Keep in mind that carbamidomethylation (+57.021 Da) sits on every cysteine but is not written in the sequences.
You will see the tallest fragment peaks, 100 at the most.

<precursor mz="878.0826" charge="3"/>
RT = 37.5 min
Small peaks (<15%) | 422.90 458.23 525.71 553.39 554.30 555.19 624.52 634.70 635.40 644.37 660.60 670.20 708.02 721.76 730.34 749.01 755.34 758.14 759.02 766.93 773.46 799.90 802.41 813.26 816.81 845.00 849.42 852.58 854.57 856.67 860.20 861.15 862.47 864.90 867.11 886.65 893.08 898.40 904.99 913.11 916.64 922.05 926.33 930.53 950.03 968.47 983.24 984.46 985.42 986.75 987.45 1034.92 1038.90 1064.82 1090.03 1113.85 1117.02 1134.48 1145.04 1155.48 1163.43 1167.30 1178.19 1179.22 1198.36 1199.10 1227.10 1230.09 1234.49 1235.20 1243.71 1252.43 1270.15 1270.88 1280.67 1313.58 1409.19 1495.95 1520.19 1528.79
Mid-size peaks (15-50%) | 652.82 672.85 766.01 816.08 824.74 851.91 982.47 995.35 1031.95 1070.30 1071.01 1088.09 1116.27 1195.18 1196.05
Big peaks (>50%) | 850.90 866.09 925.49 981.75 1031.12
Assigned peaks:
- b6-H2O, 553.39
- y12^2, 672.85
- y13^2, 730.34
- y17^2, 925.49
- b9, 930.53
- y18^2, 981.75
- y19^2, 1031.12
- y20^2, 1088.09
- y21^2, 1117.02
- y11-H2O or b22-H2O^2, 1163.43
- y22^2, 1167.30
- y23^2, 1196.05
- b23-H2O^2, 1199.10
Plausible peptides:
* QNGTGLVIFAGDDYGM(ox)GSSRDWAAK (prob. 99%)
Mods: oxidation on M16
Error: +9.0 ppm
Share of listed intensity explained: 32%
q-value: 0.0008
From protein: Aconitate hydratase (C8U37_101223, A0A2T5IRD3)
Protein positions: 768-792
Protein's organism: Trichococcus patagoniensis
Observed mass: 2631.226 Da

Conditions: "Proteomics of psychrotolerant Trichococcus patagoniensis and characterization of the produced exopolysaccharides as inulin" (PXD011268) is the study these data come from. The sample derives from Trichococcus patagoniensis. Experimental condition: strain: DSM 18806T; material: cells; treatment: growth at 30 °C; extract: French press lysate, in-gel tryptic digest; fraction: gel slice a. Protease: trypsin. Tandem mass spectra were obtained on LTQ Orbitrap by means of CID fragmentation. Fragment m/z values are accurate only to about 0.5.